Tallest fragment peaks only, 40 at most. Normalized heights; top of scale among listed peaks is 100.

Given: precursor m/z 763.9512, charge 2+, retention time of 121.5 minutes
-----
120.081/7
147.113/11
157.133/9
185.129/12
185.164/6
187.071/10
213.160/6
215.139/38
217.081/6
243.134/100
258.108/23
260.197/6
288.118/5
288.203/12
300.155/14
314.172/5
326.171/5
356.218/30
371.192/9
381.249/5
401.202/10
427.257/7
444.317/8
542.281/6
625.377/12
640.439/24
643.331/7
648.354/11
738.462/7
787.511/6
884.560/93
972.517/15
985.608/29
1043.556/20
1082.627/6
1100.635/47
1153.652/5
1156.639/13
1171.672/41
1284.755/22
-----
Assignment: LELADTPFPVALIK (fairly high, 90%)
Modifications: none; Molecular formula: C73H119N15O20; Precursor error: +8.0 ppm; Explained intensity: 79%; Measured neutral mass: 1525.888 Da; Residues whose order the peaks leave open: L1-E2, P9-V10, A11-L12
Identified fragments: 120.081 is imm. F; 147.113 is y1; 157.133 is int LA-CO; 185.129 is int LA; 215.139 is a2; 217.081 is int DT; 243.134 is b2; 260.197 is y2; 288.118 is int ADT; 300.155 is int LAD; 314.172 is int ELA; 356.218 is b3; 381.249 is int PVAL; 401.202 is int LADT; 427.257 is b4; 444.317 is y4; 542.281 is b5; 640.439 is y6; 643.331 is b6; 787.511 is y7; 884.560 is y8; 985.608 is y9; 1082.627 is y10-H2O; 1100.635 is y10; 1153.652 is y11-H2O; 1171.672 is y11; 1284.755 is y12
Probably mixed in: GEALLASPYFAFLK, 2+, precursor 763.91. Ions: 187.071 is b2; 258.108 is b3; 371.192 is b4; 972.517 is y8; 1043.556 is y9; 1156.639 is y10

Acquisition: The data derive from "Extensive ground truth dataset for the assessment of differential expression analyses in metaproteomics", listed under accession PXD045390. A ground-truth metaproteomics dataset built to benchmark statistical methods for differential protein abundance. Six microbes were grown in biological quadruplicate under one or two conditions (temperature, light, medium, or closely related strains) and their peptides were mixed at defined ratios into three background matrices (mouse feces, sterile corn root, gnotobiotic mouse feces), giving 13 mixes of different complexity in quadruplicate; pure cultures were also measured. Digestion: trypsin. Recorded with HCD fragmentation (instrument: Orbitrap Exploris 480).